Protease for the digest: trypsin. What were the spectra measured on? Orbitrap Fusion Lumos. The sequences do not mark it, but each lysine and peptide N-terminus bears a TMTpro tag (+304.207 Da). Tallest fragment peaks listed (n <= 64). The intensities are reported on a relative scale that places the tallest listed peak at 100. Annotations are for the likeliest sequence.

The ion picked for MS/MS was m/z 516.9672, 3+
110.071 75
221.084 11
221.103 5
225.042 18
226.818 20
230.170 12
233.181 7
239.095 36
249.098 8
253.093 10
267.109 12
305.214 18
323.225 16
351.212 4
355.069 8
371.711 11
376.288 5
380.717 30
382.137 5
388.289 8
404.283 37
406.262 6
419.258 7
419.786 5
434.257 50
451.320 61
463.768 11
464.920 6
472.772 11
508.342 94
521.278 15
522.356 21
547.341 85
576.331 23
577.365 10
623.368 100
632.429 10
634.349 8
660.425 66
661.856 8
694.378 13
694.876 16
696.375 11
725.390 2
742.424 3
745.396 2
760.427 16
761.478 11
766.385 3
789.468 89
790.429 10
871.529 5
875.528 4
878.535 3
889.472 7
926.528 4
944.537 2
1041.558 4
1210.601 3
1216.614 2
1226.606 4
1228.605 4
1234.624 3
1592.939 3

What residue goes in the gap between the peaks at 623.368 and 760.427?
Peak-to-peak difference 137.059; matches histidine (H), residue mass 137.059.

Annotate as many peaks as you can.
623.368 y_3, 508.342 y_2, 789.468 b_4, 547.341 b_2, 110.071 Imm-H, 660.425 b_3, 451.320 y_1, 434.257 b_1, 380.717 y_4 2+, 305.214 cleaved tag, 760.427 y_4, 521.278 b_6 2+, 267.109 int. EH, 761.478 a_4, 463.768 b_5 2+, 632.429 a_3, 253.093 int. HN(+0.98), 249.098 int. EH-H2O, 889.472 y_5, 406.262 a_1, 382.137 int. EHN(+0.98), 926.528 b_5, 1041.558 b_6

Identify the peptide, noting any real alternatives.
ELIEHN(+0.98)GK
How sure: 0.99

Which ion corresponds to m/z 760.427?
m/z 760.427 is assigned as y_4, that is, the last 4 residues (HNGK), charge 1+.